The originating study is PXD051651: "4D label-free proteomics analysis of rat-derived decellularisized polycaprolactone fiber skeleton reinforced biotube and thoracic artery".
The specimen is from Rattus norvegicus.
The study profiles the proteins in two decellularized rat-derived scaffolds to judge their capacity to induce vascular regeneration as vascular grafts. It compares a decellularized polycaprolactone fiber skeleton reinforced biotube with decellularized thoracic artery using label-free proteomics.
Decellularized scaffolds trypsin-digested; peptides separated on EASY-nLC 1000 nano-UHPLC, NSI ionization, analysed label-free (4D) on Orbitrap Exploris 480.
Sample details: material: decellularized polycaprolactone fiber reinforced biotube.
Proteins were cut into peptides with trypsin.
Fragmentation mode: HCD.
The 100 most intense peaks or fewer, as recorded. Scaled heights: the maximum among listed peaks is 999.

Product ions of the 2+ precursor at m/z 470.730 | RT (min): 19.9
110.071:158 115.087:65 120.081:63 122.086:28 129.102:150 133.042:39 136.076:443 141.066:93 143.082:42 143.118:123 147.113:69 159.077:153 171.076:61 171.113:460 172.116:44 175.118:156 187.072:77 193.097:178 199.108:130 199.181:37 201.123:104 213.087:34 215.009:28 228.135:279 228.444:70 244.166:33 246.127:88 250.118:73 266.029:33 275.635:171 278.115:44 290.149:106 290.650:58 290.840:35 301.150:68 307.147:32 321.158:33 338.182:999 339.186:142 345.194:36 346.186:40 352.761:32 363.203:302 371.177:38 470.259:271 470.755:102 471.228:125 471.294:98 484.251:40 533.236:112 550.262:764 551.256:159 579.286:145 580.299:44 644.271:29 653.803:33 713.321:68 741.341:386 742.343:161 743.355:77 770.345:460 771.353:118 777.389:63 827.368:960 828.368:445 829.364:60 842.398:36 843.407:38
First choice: LGGYPDYR, probability 99%
Modified residues: none
Calculated monoisotopic mass: 939.4450 Da
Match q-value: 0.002
Neutral mass: 939.445 Da
Peptide ends: one end was not made by the enzyme
Residues the ladder does not order: P5-D6
Labelled peaks: {"175.118": "y_1 +R", "338.182": "y_2 +Y", "550.262": "y_4 +PD", "275.635": "y_4++", "713.321": "y_5 +Y", "770.345": "y_6 +G", "827.368": "y_7 +G", "171.113": "b_2 +LG", "228.135": "b_3 +G", "321.158": "y_2-NH3", "533.236": "y_4-NH3", "143.118": "a_2", "213.087": "internal-PD", "278.115": "internal-GGY", "136.076": "imm Y", "172.116": "b_2 isotope", "339.186": "y_2 isotope", "771.353": "y_6 isotope", "828.368": "y_7 isotope", "829.364": "y_7 2nd isotope"}